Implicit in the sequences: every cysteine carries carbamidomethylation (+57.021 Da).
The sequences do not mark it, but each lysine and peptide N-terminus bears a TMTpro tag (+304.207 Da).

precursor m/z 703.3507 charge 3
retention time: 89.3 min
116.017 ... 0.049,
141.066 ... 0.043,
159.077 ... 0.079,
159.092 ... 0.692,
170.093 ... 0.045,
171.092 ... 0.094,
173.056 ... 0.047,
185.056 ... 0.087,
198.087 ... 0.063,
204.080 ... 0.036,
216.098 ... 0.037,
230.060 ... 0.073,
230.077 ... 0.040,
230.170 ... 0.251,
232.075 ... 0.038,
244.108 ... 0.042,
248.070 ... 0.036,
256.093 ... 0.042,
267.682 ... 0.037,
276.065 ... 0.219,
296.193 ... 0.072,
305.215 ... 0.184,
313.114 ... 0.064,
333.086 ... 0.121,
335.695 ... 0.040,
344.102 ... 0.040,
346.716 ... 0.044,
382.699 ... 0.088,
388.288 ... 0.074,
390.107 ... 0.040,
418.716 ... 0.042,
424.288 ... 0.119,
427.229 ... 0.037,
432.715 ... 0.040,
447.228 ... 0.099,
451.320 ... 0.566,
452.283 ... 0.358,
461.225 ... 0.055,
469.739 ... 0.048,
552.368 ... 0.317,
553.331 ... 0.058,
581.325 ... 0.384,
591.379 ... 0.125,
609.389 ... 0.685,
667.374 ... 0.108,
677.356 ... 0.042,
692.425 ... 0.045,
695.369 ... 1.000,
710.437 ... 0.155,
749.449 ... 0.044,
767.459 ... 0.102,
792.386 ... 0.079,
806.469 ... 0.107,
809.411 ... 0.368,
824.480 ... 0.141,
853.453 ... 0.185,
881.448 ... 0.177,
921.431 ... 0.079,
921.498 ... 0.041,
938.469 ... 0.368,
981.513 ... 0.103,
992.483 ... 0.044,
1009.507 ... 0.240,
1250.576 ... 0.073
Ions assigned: int GT-H2O at 141.07, int GT at 159.08, immonium W at 159.09, int DG at 173.06, int GGT-H2O at 198.09, int AC-CO at 204.08, int GGT at 216.10, int DGG at 230.08, int AC at 232.08, int WG at 244.11, int CD-CO at 248.07, y2-H2O(2+) at 267.68, int CD at 276.07, y3-H2O(2+) at 296.19, tag ion at 305.22, int CDG at 333.09, y4-H2O(2+) at 346.72, int CDGG at 390.11, a1 at 424.29, y1 at 451.32, b1 at 452.28, y2 at 552.37, a2 at 553.33, b2 at 581.33, y3-H2O at 591.38, y3 at 609.39, a3 at 667.37, b3-H2O at 677.36, y4-H2O at 692.43, b3 at 695.37, y4 at 710.44, y5-H2O at 749.45, y5 at 767.46, y6-H2O at 806.47, y6 at 824.48, a4 at 853.45, b4 at 881.45, y7-H2O at 921.50, b5 at 938.47, a6 at 981.51, b6-NH3 at 992.48, b6 at 1009.51
Leading candidate: FENWGACDGGTGTK
Certainty: very strong, 99%
Modifications: only the fixed ones | Calculated mass: 2107.0290 Da | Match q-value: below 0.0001 | Taxon: Homo sapiens

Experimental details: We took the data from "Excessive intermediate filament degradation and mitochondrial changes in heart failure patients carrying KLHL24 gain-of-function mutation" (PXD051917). organism=Homo sapiens. Cleavage enzyme: trypsin. Instrument and fragmentation method: Orbitrap Exploris 480, HCD.